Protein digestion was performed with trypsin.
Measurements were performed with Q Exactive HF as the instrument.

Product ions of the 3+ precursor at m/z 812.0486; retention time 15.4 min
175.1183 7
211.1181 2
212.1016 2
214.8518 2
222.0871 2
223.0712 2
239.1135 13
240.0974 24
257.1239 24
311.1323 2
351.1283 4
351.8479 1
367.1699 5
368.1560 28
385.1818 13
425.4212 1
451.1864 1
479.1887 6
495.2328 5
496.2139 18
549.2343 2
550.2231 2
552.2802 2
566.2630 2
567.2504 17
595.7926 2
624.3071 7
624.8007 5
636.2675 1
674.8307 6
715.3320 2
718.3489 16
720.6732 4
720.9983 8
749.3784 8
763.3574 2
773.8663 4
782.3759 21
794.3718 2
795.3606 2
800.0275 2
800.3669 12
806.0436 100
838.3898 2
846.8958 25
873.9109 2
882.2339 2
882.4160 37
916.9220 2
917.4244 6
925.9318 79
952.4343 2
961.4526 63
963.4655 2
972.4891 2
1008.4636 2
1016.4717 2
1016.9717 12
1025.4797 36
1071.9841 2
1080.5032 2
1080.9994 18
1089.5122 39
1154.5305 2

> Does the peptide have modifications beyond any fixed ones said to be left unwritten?
The answer is no.

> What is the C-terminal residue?
R, that is, arginine.

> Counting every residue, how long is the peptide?
24 residues.

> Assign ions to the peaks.
y1 (175.1183), b2-H2O (239.1135), b2-NH3 (240.0974), b2 (257.1239), b3-H2O (367.1699), b3-NH3 (368.1560), b3 (385.1818), b4-H2O (495.2328), b4-NH3 (496.2139), y11 2+ (552.2802), b5-H2O (566.2630), b5-NH3 (567.2504), y12 2+ (595.7926), y13 2+ (624.3071), y14 2+ (674.8307), y15 2+ (718.3489), y16-NH3 2+ (773.8663), y16 2+ (782.3759), prec-H2O 3+ (806.0436), y17-NH3 2+ (838.3898), y17 2+ (846.8958), y18 2+ (882.4160), y19-H2O 2+ (916.9220), y19-NH3 2+ (917.4244), y19 2+ (925.9318), y20 2+ (961.4526), y9-NH3 (972.4891), y21-H2O 2+ (1016.4717), y21-NH3 2+ (1016.9717), y21 2+ (1025.4797), y22-H2O 2+ (1080.5032), y22-NH3 2+ (1080.9994), y22 2+ (1089.5122)

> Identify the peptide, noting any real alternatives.
QQQQASAEQSTGSGGGTGSIRNER - high